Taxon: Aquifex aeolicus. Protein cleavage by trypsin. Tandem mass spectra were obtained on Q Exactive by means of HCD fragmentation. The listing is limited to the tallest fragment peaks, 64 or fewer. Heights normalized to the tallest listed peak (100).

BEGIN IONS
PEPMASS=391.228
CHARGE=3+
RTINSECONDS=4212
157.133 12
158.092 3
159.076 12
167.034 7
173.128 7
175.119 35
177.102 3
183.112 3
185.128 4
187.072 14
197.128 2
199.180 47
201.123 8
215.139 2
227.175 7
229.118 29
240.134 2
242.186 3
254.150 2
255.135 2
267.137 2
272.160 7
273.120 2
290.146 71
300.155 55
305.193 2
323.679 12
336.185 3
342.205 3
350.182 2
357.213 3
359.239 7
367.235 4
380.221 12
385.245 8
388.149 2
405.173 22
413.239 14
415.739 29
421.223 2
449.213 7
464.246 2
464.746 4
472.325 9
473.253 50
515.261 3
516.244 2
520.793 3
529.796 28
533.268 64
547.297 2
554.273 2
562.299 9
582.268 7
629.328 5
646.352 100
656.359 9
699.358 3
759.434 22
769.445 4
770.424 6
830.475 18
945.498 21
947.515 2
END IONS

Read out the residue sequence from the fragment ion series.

A precursor at m/z 391.228 with charge 3+ means a neutral mass of 1170.662 Da.

Starting from water plus a proton (19.018), the y series reads from the C-terminus:
y1 175.119: +156.101 = R
y2 290.146: +115.027 = D
y3 405.173: +115.027 = D
y4 533.268: +128.095 = K
y5 646.352: +113.084 = L/I
y6 759.434: +113.082 = L/I
y7 830.475: +71.041 = A
y8 945.498: +115.023 = D
How far from the last y ion to MH+? 226.17 = perhaps L/I + L/I

From the N-terminus, the b series, with one proton (1.007) as its origin:
b2 227.175: +226.168 = perhaps L/I + L/I
b3 342.205: +115.030 = D
b4 413.239: +71.034 = A

These singly charged ions give only part of the sequence: (226.168 Da)DALLKDDR. Any L could be I.

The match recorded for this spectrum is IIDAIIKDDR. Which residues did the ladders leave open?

226.168: II, 226.168 by calculation
Total: 1170.661 Da calculated, 1170.662 Da from the precursor.

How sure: 99%
Fragment annotation:
646.352  y5
290.146  y2
533.268  y4
300.155  int(IDA)
473.253  y8^2
199.180  a2
175.119  y1
415.739  y7^2
229.118  int(ID)
529.796  y9^2
405.173  y3
759.434  y6
945.498  y8
830.475  y7
187.072  int(DA)
413.239  b4
380.221  y6^2
157.133  int(AI-CO)
323.679  y5^2
159.076  int(DA-CO)
201.123  int(ID-CO)
385.245  a4
227.175  b2
629.328  y5-NH3
185.128  int(AI)
515.261  y4-H2O
242.186  int(IK)
357.213  int(IKD)
342.205  b3
158.092  y1-NH3
520.793  y9-H2O^2
273.120  y2-NH3
516.244  y4-NH3
267.137  y4^2
388.149  y3-NH3
464.246  y8-H2O^2